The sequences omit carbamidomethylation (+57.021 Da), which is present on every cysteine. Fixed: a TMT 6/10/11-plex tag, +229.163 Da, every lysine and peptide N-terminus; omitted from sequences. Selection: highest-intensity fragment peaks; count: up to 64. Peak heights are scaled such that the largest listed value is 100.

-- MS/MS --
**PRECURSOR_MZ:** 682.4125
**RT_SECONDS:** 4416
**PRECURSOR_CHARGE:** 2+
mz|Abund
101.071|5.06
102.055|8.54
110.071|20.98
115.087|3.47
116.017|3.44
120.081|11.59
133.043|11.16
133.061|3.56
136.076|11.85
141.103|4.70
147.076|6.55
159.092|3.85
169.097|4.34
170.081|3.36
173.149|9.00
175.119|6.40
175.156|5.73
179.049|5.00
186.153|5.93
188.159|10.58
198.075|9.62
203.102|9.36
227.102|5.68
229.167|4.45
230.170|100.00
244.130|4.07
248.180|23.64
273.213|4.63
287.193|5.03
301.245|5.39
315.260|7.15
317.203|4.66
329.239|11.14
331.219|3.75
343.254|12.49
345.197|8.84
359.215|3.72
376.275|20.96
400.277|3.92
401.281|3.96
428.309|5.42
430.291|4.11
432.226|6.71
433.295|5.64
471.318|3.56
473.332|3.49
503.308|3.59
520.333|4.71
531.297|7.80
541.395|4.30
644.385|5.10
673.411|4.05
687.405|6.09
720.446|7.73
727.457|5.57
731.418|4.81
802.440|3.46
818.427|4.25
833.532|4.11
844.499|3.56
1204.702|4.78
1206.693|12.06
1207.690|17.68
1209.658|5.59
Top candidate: DSVISLSGK, probability 99%
Formula: C54[13C]8H108N12[15N]2O19
Monoisotopic mass: 1362.8124 Da
Matched intensity: 36%
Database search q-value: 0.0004
From protein: Superoxide dismutase [Cu-Zn] (SOD1, P00443)
Residues: 102-110
Taxon: Equus caballus
Order not shown by the fragments: none
Interpreted peaks: 376.275 = y1 +K | 433.295 = y2 +G | 520.333 = y3 +S | 720.446 = y5 +SL | 833.532 = y6 +I | 345.197 = b1 +D | 432.226 = b2 +S | 531.297 = b3 +V | 644.385 = b4 +I | 731.418 = b5 +S | 844.499 = b6 +L | 317.203 = a1 | 503.308 = a3 | 673.411 = precursor-H2O++ | 230.170 = cleaved tag

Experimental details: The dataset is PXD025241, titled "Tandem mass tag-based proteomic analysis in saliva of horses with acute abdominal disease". Organism of origin: Equus caballus. Recorded for this sample: material: saliva; mixed conditions: acute abdominal disease and healthy horses with pooled internal standard. Protease used: trypsin. Run on Q Exactive Plus.